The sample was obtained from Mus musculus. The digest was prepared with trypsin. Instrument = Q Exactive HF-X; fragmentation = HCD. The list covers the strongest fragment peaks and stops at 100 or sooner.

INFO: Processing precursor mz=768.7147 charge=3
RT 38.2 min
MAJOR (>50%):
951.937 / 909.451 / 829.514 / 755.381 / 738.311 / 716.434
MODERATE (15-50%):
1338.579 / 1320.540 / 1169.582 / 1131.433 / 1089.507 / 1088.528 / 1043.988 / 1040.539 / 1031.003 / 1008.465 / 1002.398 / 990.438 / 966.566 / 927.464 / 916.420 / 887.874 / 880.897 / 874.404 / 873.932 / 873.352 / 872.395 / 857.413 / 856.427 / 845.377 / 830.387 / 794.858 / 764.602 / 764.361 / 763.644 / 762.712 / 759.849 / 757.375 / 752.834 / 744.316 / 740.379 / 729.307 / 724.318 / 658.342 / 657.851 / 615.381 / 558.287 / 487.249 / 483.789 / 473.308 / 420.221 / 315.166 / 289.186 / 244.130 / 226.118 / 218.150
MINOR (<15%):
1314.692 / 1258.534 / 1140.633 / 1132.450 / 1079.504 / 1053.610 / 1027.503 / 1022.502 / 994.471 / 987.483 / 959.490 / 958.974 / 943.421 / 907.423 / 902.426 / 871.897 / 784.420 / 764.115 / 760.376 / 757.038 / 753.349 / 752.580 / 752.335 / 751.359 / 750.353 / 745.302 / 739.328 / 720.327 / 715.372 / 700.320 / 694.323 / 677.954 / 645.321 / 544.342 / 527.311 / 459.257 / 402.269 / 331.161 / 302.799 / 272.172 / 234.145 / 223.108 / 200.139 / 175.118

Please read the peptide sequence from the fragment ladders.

The precursor ion at m/z 768.7147 carries charge 3+, so its neutral mass is 2303.122 Da.

y series read C-terminus first; origin at water plus a proton (19.018):
y2 218.150: +199.132 = possibly A + K (order not shown)
y3 289.186: +71.036 = A
y4 402.269: +113.083 = L/I
y5 473.308: +71.039 = A
y6 544.342: +71.034 = A
y7 615.381: +71.039 = A
y8 716.434: +101.053 = T
y9 829.514: +113.080 = L/I
y10 966.566: +137.052 = H
y11 1053.610: +87.044 = S
y12 1140.633: +87.023 = S
y14 1314.692: +174.059 = possibly A + C, or S + S (order not shown)
Whole peptide (MH+) minus the last y ion: 989.44 = an unread stretch

b series, N-terminal end first, starting from the mass of a proton (1.007):
b2 244.130: +243.123 = possibly D + K, or R + S (order not shown)
b3 331.161: +87.031 = S
b(n) 487.249: +156.088 = possibly R, or G + V (order not shown)
b(n) 558.287: +71.038 = A
b(n) 645.321: +87.034 = S
b(n) 990.438: +345.117 = an unread stretch
b(n) 1338.579: +348.141 = an unread stretch

Sequence with mass gaps: {243.123}S{156.088}AS{345.117}{174.059}SSHLTAAALA{199.132}. Leu and Ile weigh the same, so both are written L.

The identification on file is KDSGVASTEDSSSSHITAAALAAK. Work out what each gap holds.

243.123 = KD (calculated 243.122)
156.088 = GV (calculated 156.090)
345.117 = TED (calculated 345.117)
174.059 = SS (calculated 174.064)
199.132 = AK (calculated 199.132)
Peptide mass: 2303.124 Da (calculated).

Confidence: 99%
Assignments: b20(2+) = 951.937, y8 = 716.434, y19(2+) = 909.451, y9 = 829.514, b15(2+) = 738.311, p-H2O(3+) = 762.712, y2 = 218.150, b19(2+) = 916.420, y18(2+) = 873.932, b2 = 244.130, y3 = 289.186, b5 = 487.249, b17(2+) = 845.377, b16(2+) = 794.858, b10 = 990.438, b14 = 1338.579, y23(2+) = 1088.528, b15-H2O(2+) = 729.307, y14(2+) = 657.851, b6 = 558.287, y22(2+) = 1031.003, y10 = 966.566, b2-H2O = 226.118, b14-H2O = 1320.540, b21(2+) = 1008.465, b9-H2O = 857.413, internal SGVA = 315.166, b18(2+) = 880.897, y10(2+) = 483.789, y7 = 615.381, b22(2+) = 1043.988, b18-NH3(2+) = 872.395, y5 = 473.308, a5 = 459.257, b7 = 645.321, b23(2+) = 1079.504, y21(2+) = 987.483, y12 = 1140.633, b19-H2O(2+) = 907.423, y2-H2O = 200.139, y4 = 402.269, b20-NH3(2+) = 943.421, b18-H2O(2+) = 871.897, y20(2+) = 958.974, b3 = 331.161, y22-NH3(2+) = 1022.502, y11 = 1053.610, y6 = 544.342, y11(2+) = 527.311, y15(2+) = 715.372, y14 = 1314.692